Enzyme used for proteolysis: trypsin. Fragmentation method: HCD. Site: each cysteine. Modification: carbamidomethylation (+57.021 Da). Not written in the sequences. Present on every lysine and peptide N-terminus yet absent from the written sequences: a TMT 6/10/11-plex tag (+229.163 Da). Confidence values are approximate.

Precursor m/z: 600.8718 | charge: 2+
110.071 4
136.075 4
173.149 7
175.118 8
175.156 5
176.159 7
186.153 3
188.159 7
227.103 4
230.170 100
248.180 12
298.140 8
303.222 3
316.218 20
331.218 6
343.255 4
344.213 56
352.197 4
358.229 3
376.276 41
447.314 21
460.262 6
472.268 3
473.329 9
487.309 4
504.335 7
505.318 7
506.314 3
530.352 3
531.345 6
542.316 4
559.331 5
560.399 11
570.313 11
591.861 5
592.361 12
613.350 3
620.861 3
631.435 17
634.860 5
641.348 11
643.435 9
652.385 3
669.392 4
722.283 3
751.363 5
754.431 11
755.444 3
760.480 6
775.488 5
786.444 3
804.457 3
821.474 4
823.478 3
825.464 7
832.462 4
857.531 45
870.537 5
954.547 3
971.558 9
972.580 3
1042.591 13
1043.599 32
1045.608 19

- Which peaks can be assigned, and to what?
  227.103: int. PE; 230.170: cleaved tag; 298.140: int. PEA; 316.218: y4^2; 344.213: b1; 376.276: y1; 447.314: y2; 542.316: a3; 560.399: y3; 570.313: b3; 592.361: parent-NH3^2; 613.350: a4; 631.435: y4; 641.348: b4; 754.431: b5; 760.480: y5; 825.464: b6; 857.531: y6

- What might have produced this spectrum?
  NPEALAK
Confidence in the match: 0.99
Other possibilities: nothing close

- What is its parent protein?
  Cryptochrome-2 (CRY2, Q49AN0, Homo sapiens), residues 342 to 348; the same sequence is also encoded elsewhere (other genes: 3).

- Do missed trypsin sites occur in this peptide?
  The peptide contains none.

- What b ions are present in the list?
  b1, b3, b4, b5 and b6.